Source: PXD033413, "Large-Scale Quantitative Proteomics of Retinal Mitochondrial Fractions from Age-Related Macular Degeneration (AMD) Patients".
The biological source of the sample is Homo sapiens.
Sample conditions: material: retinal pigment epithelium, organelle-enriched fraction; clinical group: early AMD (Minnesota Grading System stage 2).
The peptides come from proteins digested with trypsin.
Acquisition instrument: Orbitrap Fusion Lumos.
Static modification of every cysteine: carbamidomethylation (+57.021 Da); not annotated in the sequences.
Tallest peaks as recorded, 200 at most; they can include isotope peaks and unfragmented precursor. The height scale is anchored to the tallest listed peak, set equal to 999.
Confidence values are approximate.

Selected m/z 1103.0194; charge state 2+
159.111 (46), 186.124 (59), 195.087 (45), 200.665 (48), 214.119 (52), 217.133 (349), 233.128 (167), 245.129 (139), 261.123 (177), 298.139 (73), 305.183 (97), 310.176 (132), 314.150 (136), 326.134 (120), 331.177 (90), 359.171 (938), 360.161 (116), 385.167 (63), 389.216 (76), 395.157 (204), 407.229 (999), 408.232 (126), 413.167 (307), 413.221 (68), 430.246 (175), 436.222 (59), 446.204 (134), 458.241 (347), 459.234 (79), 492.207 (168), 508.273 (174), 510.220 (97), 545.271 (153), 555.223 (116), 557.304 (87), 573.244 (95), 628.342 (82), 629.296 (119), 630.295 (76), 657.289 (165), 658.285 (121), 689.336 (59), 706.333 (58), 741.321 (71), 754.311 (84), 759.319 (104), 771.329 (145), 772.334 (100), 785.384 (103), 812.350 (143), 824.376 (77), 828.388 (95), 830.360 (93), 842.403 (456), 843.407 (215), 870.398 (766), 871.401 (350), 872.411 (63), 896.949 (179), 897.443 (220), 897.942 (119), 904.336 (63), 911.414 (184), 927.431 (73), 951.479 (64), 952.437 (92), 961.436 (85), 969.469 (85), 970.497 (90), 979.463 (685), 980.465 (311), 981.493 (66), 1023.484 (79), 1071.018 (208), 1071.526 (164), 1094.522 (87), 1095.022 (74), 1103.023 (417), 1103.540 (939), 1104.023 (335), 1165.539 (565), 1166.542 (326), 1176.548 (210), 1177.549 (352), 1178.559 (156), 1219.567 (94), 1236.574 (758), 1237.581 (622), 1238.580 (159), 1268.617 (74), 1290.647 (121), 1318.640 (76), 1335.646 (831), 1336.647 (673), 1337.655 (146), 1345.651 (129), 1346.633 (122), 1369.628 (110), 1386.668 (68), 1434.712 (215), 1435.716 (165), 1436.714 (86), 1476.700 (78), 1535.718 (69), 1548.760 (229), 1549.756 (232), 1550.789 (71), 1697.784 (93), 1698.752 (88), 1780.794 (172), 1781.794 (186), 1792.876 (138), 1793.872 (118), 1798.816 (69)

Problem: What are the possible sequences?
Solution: [-17.0265]-QDVSPFNVVAWHGNYTPYK 99%

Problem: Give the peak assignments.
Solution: 186.124: internal NV-CO | 195.087: internal HG | 214.119: internal NV | 217.133: internal PF-CO | 233.128: internal PY-CO | 245.129: internal PF | 261.123: internal PY | 298.139: a3 | 310.176: y2 | 326.134: b3 | 359.171: internal PFN | 389.216: y3-H2O | 395.157: b4-H2O | 407.229: y3 | 408.232: y3 isotope | 413.167: b4 | 446.204: internal SPFN | 458.241: internal PFNV | 492.207: b5-H2O | 508.273: y4 | 510.220: b5 | 557.304: internal PFNVV | 628.342: internal PFNVVA | 629.296: a6 | 630.295: a6 isotope | 657.289: b6 | 754.311: b7-NH3 | 771.329: b7 | 772.334: b7 isotope | 785.384: y6 | 842.403: y7 | 843.407: y7 isotope | 870.398: b8 | 871.401: b8 isotope | 872.411: b8 2nd isotope | 896.949: y15 2+ | 897.443: y15 2+ isotope | 897.942: y15 2+ 2nd isotope | 952.437: b9-NH3 | 969.469: b9 | 979.463: y8 | 980.465: y8 isotope | 1023.484: b10-NH3 | 1094.522: parent-NH3 2+ | 1095.022: parent-NH3 2+ isotope | 1103.023: parent 2+ | 1165.539: y9 | 1166.542: y9 isotope | 1236.574: y10 | 1237.581: y10 isotope | 1238.580: y10 2nd isotope | 1335.646: y11 | 1336.647: y11 isotope | 1337.655: y11 2nd isotope | 1434.712: y12 | 1435.716: y12 isotope | 1436.714: y12 2nd isotope | 1548.760: y13 | 1549.756: y13 isotope | 1697.784: b15 | 1780.794: b16-H2O | 1781.794: b16-H2O isotope | 1792.876: y15 | 1793.872: y15 isotope | 1798.816: b16

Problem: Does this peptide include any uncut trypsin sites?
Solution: No missed cleavages.

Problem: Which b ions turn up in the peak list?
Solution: b3, b4, b5, b6, b7, b8, b9, b15 and b16.

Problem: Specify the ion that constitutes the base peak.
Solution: m/z: 407.229 | Ion: y3 | Description: the last 3 residues (PYK), charge 1+

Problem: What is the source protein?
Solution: Homogentisate 1,2-dioxygenase (HGD, Q93099), residues 258 to 276.